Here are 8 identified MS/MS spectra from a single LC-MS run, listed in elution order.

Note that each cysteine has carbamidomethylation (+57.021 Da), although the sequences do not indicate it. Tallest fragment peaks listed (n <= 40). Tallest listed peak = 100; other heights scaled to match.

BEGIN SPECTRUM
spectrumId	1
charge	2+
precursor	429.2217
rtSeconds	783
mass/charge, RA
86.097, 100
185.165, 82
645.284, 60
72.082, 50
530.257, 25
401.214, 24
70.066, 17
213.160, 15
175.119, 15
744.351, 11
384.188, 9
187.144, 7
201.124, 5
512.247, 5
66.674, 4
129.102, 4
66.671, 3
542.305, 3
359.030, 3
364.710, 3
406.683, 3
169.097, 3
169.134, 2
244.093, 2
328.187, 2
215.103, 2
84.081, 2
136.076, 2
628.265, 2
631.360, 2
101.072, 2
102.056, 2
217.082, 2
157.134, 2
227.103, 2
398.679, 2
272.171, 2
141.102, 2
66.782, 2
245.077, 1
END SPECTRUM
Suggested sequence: LVDEPER 99%
Mass error: -0.2 ppm
Share of listed intensity explained: 88%
Matched peaks: 86.10 [imm. L/I], 185.17 [a2], 645.28 [y5], 72.08 [imm. V], 530.26 [y4], 401.21 [y3], 70.07 [imm. P], 213.16 [b2], 175.12 [y1], 744.35 [y6], 384.19 [y3-NH3], 512.25 [y4-H2O], 328.19 [b3], 215.10 [internal VD], 102.06 [imm. E], 217.08 [internal DE-CO], 227.10 [internal EP], 245.08 [internal DE]

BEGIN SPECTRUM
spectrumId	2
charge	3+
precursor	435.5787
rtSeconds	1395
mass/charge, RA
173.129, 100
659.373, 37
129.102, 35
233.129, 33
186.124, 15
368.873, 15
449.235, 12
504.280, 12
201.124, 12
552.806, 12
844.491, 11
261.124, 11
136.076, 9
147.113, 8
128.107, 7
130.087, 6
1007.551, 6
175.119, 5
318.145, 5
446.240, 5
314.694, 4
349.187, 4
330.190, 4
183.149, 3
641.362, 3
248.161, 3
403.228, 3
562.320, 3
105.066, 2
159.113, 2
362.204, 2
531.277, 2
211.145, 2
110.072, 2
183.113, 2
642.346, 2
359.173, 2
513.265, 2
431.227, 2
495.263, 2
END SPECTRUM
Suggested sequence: SIPYGKPISNTK 99%
Mass error: +0.5 ppm
Share of listed intensity explained: 92%
Matched peaks: 173.13 [a2], 659.37 [y6], 129.10 [y1-H2O], 233.13 [internal PY-CO], 186.12 [internal GK], 368.87 [y10+++], 449.24 [y4], 504.28 [y9++], 201.12 [b2], 552.81 [y10++], 844.49 [y8], 261.12 [internal PY], 136.08 [imm. Y], 147.11 [y1], 130.09 [y1-NH3], 1007.55 [y9], 318.15 [internal PYG], 446.24 [internal PYGK], 349.19 [internal YGK], 330.19 [y6++], 183.15 [internal IP-CO], 641.36 [y6-H2O], 248.16 [y2], 562.32 [y5], 362.20 [y3], 211.15 [internal IP], 183.11 [b2-H2O], 642.35 [y6-NH3], 513.27 [internal PISNT], 431.23 [y4-H2O]

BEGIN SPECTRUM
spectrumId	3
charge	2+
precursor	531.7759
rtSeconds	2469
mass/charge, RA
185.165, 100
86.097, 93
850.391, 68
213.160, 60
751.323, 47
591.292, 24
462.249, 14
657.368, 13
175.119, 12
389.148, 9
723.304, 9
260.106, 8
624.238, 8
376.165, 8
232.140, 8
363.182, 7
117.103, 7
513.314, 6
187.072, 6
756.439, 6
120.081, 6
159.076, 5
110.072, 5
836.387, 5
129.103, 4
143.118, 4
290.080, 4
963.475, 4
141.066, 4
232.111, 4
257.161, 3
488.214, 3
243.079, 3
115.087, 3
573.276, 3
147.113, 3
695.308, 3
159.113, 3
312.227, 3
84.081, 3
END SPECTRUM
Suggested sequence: VIVCEVMGR 99%
Mass error: +1.0 ppm
Share of listed intensity explained: 81%
Matched peaks: 185.17 [a2], 86.10 [imm. L/I], 850.39 [y7], 213.16 [b2], 751.32 [y6], 591.29 [y5], 462.25 [y4], 175.12 [y1], 389.15 [internal VCE], 260.11 [internal VC], 376.17 [y6++], 232.14 [y2], 363.18 [y3], 290.08 [internal CE], 963.48 [y8], 232.11 [internal VC-CO], 488.21 [internal VCEV], 573.28 [y5-H2O], 312.23 [b3]

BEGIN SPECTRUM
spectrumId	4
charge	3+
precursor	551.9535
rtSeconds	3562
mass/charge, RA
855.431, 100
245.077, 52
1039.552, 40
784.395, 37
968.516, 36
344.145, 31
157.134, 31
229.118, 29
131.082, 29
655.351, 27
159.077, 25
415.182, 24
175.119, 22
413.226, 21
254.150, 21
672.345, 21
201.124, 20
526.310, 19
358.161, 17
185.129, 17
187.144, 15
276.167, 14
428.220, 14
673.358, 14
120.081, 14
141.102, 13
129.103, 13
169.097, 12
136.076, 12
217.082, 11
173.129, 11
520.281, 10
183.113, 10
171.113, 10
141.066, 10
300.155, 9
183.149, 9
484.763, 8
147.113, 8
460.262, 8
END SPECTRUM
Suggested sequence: GTLDEVAIAEEIHTR 99%
Mass error: +1.0 ppm
Share of listed intensity explained: 81%
Matched peaks: 855.43 [y7], 245.08 [internal DE], 1039.55 [y9], 784.40 [y6], 968.52 [y8], 344.15 [internal DEV], 157.13 [internal AI-CO], 229.12 [internal LD], 131.08 [a2], 655.35 [y5], 159.08 [b2], 415.18 [internal DEVA], 175.12 [y1], 413.23 [y3], 254.15 [b3-H2O], 201.12 [internal LD-CO], 526.31 [y4], 358.16 [internal LDE], 185.13 [internal AI], 276.17 [y2], 428.22 [y7++], 217.08 [internal DE-CO], 520.28 [y9++], 171.11 [internal VA], 141.07 [b2-H2O], 300.16 [internal EVA], 484.76 [y8++]

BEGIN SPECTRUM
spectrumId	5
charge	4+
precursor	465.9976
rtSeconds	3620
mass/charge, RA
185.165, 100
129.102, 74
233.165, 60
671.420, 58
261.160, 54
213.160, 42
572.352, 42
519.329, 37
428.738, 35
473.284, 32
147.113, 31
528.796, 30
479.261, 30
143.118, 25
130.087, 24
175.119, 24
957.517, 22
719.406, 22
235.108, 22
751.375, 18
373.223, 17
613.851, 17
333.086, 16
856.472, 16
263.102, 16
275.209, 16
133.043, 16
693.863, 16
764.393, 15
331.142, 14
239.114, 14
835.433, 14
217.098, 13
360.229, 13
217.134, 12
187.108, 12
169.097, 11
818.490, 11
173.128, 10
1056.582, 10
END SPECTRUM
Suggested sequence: VLFDCGLVTHAEPFKK 99%
Mass error: +0.5 ppm
Share of listed intensity explained: 63%
Matched peaks: 185.17 [a2], 129.10 [y1-H2O], 213.16 [b2], 519.33 [y4], 428.74 [y7++], 147.11 [y1], 528.80 [y9++], 479.26 [y8++], 130.09 [y1-NH3], 957.52 [y8], 719.41 [y6], 235.11 [internal FD-CO], 751.38 [y13++], 373.22 [internal PFK], 613.85 [y11++], 333.09 [internal DCG], 856.47 [y7], 263.10 [internal FD], 275.21 [y2], 133.04 [imm. C(cam)], 693.86 [y12++], 331.14 [internal CGL], 239.11 [internal TH], 360.23 [b3], 1056.58 [y9]
Likely interfering peptide: IFVVGLGAR, charge 2, m/z 466.29; its peaks: 175.12 [y1], 261.16 [b2], 473.28 [y5], 572.35 [y6], 671.42 [y7], 818.49 [y8]

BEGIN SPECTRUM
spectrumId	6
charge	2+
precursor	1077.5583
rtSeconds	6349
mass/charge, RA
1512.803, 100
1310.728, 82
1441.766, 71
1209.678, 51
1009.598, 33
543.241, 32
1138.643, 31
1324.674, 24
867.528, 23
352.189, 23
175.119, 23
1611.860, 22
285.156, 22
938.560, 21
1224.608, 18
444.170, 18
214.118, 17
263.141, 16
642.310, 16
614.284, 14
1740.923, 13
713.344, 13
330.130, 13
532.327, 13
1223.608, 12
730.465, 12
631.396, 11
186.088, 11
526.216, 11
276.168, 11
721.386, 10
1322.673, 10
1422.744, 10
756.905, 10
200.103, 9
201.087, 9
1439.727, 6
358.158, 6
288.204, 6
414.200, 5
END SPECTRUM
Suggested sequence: VNAEEVAMTAEAAHVVMLLR 99%
Mass error: +2.2 ppm
Share of listed intensity explained: 82%
Matched peaks: 1512.80 [y14], 1310.73 [y12], 1441.77 [y13], 1209.68 [y11], 1009.60 [y9], 543.24 [b5], 1138.64 [y10], 867.53 [y7], 175.12 [y1], 1611.86 [y15], 285.16 [b3], 938.56 [y8], 444.17 [internal NAEE], 214.12 [b2], 642.31 [b6], 1740.92 [y16], 713.34 [b7], 330.13 [internal AEE], 532.33 [y4], 730.47 [y6], 631.40 [y5], 186.09 [internal NA], 526.22 [b5-NH3], 721.39 [y13++], 756.91 [y14++], 201.09 [internal AE], 358.16 [internal EEV], 288.20 [y2], 414.20 [b4]

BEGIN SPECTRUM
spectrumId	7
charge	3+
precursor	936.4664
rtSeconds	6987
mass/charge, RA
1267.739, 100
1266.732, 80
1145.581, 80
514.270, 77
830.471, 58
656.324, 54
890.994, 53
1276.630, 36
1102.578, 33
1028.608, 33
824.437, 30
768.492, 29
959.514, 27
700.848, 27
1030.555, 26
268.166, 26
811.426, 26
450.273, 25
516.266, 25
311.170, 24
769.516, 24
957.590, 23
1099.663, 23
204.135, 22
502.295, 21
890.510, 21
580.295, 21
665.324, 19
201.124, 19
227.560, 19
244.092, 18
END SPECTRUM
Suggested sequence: LPGMYLAVDAAGTSALMDAETVQEVVR 90%
Mass error: -3.8 ppm
Share of listed intensity explained: 28%
Matched peaks: 1145.58 [y10], 830.47 [y7], 1276.63 [y11], 1102.58 [b11], 959.51 [y8], 1030.56 [y9], 268.17 [b3], 502.30 [y4]

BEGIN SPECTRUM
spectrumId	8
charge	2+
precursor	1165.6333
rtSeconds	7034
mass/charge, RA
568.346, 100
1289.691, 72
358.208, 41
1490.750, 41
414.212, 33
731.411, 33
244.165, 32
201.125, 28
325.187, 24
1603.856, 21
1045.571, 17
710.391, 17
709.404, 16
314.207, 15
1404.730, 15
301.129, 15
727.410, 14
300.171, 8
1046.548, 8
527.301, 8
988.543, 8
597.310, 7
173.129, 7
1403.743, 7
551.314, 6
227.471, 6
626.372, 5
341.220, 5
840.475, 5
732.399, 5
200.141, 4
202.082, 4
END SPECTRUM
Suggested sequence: TVLWNLISNPFGGTVYPINPK 99%
Mass error: +2.1 ppm
Share of listed intensity explained: 92%
Matched peaks: 568.35 [y5], 1289.69 [y12], 358.21 [y3], 1490.75 [y14], 414.21 [internal LWN], 731.41 [y6], 244.17 [y2], 201.13 [b2], 325.19 [internal PIN], 1603.86 [y15], 1045.57 [y10], 710.39 [b6-NH3], 709.40 [b6-H2O], 314.21 [b3], 301.13 [internal WN], 727.41 [b6], 300.17 [internal LW], 527.30 [internal LWNL], 988.54 [y9], 597.31 [b5-NH3], 173.13 [a2], 1403.74 [y13], 551.31 [y5-NH3], 341.22 [internal NLI], 202.08 [internal SN]

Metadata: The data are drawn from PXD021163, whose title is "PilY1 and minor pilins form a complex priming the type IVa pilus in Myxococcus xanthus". The analysed material came from Myxococcus xanthus DK 1622. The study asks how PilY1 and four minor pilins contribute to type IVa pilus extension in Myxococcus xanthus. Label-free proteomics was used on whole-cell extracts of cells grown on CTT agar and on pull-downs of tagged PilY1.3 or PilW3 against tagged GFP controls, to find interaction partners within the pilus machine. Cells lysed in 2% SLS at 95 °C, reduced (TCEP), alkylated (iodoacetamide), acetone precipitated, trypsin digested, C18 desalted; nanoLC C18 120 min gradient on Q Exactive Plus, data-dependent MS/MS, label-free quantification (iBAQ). Recorded for this sample: strain: DK1622 derivative. Protein cleavage by trypsin.